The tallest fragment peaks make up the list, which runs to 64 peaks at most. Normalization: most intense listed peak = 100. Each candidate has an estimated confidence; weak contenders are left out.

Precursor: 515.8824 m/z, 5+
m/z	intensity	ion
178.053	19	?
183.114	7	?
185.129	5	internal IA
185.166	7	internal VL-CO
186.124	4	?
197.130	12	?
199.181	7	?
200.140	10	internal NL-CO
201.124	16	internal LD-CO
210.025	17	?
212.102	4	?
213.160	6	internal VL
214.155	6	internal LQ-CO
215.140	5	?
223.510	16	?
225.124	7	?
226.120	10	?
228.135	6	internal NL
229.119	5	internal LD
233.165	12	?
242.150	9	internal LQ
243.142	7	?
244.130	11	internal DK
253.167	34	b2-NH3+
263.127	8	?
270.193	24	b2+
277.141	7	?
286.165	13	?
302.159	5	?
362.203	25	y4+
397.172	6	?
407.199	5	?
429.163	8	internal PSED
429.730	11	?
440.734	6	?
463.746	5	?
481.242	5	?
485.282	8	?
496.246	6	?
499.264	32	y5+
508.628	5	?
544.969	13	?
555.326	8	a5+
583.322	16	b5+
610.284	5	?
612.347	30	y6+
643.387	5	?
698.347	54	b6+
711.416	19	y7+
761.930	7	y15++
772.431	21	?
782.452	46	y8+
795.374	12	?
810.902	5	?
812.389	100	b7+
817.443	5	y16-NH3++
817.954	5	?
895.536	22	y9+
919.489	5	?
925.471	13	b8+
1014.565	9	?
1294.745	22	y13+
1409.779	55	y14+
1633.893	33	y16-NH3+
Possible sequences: {"LRPSEDNLQLDGVDKIAVLHGGTK": "99%"}
Mods: none; Molecular formula: C111H187N33O37; Monoisotopic mass: 2574.3766 Da; Precursor mass error: -0.4 ppm; Intensity explained: 68%; Backbone bonds with an ion: 14 of 23; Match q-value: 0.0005; Protein: Endoplasmic reticulum transmembrane helix translocase (SPF1, P39986); Residues: 321-344; Organism: Saccharomyces cerevisiae; Stretches of unproven order: L1-R2, P3-E5, G12-K15, G21-K24

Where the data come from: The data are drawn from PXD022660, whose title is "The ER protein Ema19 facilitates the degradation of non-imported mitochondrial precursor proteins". Species listed for the study: Chlamydomonas reinhardtii and Saccharomyces cerevisiae. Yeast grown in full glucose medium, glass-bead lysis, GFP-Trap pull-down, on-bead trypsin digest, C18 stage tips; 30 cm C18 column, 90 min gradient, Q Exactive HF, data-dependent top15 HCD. Recorded for this sample: material: cell lysate; medium: full medium with 2% glucose; extract: GFP-Trap co-immunoprecipitation, on-bead tryptic digest. The proteins had been digested by trypsin. Spectrometer: Q Exactive HF. Multiply charged fragments may be listed at their singly charged m/z, since the data were charge-deconvoluted.